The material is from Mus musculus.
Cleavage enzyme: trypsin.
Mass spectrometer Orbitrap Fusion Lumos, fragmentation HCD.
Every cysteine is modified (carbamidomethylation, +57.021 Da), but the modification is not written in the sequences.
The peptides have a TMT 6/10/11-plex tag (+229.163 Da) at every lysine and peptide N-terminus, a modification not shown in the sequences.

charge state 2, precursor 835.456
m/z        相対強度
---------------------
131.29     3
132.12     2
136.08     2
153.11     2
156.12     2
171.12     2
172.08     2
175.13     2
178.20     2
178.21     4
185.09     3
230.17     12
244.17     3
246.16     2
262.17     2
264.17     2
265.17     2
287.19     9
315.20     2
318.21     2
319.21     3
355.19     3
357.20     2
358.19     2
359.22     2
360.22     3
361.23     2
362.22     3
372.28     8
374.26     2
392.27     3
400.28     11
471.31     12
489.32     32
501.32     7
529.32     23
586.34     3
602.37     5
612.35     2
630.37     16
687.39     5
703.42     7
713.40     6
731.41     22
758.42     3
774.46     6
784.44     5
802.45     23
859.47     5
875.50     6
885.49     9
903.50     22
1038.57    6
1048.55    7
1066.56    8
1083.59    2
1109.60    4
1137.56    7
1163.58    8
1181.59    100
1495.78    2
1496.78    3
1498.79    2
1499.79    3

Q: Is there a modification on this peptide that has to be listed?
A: The answer is yes: oxidation on P10.

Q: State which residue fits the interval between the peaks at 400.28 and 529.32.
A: The observed gap, 129.04, agrees with the residue mass of glutamate (E), 129.04.

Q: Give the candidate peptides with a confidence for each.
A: GLETTATYDP(ox)K
Confidence: highly likely

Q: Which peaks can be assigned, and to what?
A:
imm Y	136.08
whole tag	230.17
b(1)	287.19
a(2)	372.28
b(2)	400.28
y(2)-H2O	471.31
y(2)	489.32
a(3)	501.32
b(3)	529.32
y(3)-H2O	586.34
a(4)	602.37
b(4)-H2O	612.35
b(4)	630.37
a(5)	703.42
b(5)-H2O	713.40
b(5)	731.41
a(6)	774.46
b(6)-H2O	784.44
b(6)	802.45
a(7)	875.50
b(7)-H2O	885.49
b(7)	903.50
a(8)	1038.57
b(8)-H2O	1048.55
b(8)	1066.56
b(9)-H2O	1163.58
b(9)	1181.59

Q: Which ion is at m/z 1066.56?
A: It is b(8) at m/z 1066.56: the first 8 residues (GLETTATY), charge 1+.

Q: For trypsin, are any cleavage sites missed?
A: No site was missed.

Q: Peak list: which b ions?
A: b1, b2, b3, b4, b5, b6, b7, b8 and b9.